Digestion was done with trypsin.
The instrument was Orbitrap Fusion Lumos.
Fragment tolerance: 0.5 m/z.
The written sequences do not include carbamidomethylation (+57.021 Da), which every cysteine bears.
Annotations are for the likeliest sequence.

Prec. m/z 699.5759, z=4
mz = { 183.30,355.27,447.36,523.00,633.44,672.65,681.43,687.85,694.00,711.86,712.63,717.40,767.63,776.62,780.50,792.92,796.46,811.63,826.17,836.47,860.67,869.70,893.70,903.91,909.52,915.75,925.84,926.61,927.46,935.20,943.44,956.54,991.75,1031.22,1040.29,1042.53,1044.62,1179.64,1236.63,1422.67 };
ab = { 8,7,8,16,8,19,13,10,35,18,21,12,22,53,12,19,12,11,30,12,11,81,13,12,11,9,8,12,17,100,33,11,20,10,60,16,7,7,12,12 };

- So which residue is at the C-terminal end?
  K, lysine.

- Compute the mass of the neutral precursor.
  Multiplying (m/z − 1.00728) by 4 gives a neutral mass of 2794.274 Da.

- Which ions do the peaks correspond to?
  447.36,y4
633.44,y6
943.44,y8
1042.53,y9
1179.64,y10
1236.63,y11
1422.67,y13
711.86,y13 2+
776.62,y14 2+
826.17,y15 2+
869.70,y16 2+
935.20,y17 2+
991.75,y18 2+
1040.29,y19 2+
694.00,y19 3+
717.40,b8
927.46,b10
925.84,y17-H2O 2+
1031.22,y19-H2O 2+
355.27,b4-H2O
796.46,b9-H2O
909.52,b10-H2O
780.50,y7 or b16 2+

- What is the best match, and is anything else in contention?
  EAATGEGTPIMSVEGEGHVYFADDGKK (confidence 99%)

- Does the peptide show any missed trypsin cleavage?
  1 found, after K26.

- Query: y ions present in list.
  y4, y6, y8, y9, y10, y11, y13, y14, y15, y16, y17, y18 and y19.

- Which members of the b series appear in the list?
  b8 and b10.